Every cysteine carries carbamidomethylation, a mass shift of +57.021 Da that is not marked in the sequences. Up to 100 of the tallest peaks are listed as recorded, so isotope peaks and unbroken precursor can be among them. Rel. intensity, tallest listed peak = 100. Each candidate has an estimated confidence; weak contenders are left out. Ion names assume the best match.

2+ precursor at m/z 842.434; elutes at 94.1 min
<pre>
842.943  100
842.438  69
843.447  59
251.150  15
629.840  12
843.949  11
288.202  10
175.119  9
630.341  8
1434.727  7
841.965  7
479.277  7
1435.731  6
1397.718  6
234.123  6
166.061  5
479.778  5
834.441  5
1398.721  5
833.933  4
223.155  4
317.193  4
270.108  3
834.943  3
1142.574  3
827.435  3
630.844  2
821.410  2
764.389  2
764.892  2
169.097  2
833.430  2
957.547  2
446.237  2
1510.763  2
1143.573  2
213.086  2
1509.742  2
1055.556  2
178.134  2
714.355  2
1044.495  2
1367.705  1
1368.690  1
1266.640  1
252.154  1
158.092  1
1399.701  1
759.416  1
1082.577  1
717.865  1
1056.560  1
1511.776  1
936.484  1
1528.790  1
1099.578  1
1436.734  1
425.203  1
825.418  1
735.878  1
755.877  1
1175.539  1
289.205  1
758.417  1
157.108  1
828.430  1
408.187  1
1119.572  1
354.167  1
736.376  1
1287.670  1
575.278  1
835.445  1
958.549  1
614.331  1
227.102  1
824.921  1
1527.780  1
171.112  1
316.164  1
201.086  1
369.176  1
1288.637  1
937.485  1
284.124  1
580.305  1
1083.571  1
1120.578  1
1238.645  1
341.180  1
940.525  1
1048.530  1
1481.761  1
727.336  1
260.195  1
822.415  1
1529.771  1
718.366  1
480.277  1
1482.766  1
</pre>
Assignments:
842.943 precursor++ M+1
842.438 precursor++
843.447 precursor++ M+2
629.840 y11++
843.949 precursor++ M+3
175.119 y1
630.341 y11++ M+1
479.277 y8++
479.778 y8++ M+1
834.441 precursor-NH3++ M+1
833.933 precursor-NH3++
317.193 y3
270.108 int(GPD)
834.943 precursor-NH3++ M+2
1142.574 y10-NH3
827.435 y7-NH3
630.844 y11++ M+2
764.389 y14++
764.892 y14++ M+1
833.430 precursor-H2O++
957.547 y8
446.237 y4
1510.763 y14-NH3
1143.573 y10-NH3 M+1
1509.742 b15
1055.556 y9-NH3
714.355 y6-NH3
1367.705 b13
158.092 y1-NH3
1056.560 y9-NH3 M+1
1511.776 y14-NH3 M+1
1528.790 y14 M+1
735.878 y13++
755.877 y14-NH3++
157.108 y1-H2O
408.187 b5-H2O
736.376 y13++ M+1
575.278 y5
835.445 precursor-NH3++ M+3
958.549 y8 M+1
1527.780 y14
369.176 int(VGPD)
580.305 y10++
1238.645 b12
940.525 y8-NH3
1481.761 a15
727.336 b8
480.277 y8++ M+2
1482.766 a15 M+1
Proposed peptides:
1. GVGPDVSDILREEAAR | very high, 99%
Modified residues: none | Bond coverage: 9 of 15 | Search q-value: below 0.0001 | Protein match: MJ0042 family finger-like domain protein (SPO0336, Q5LXB6) | Residues: 109-124 | Precursor neutral mass: 1682.853 Da | Order not fixed by the main ion series: G1-V2, P4-D5, S7-D8, I9-R11
Probable second peptide in the scan: LHPAFANLTEAEMIK, 2+, precursor 842.94. Ions: b2 251.150, y2 260.195, y7 821.410, y9 1048.530, y10 1119.572, y11 1266.640, y13 1434.727

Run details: The study covers Alteromonas macleodii and Ruegeria pomeroyi DSS-3. Recorded for this sample: strain: DSS-3; material: cells; medium: acetate. Proteolysis was carried out with trypsin. Instrument used: Orbitrap Fusion.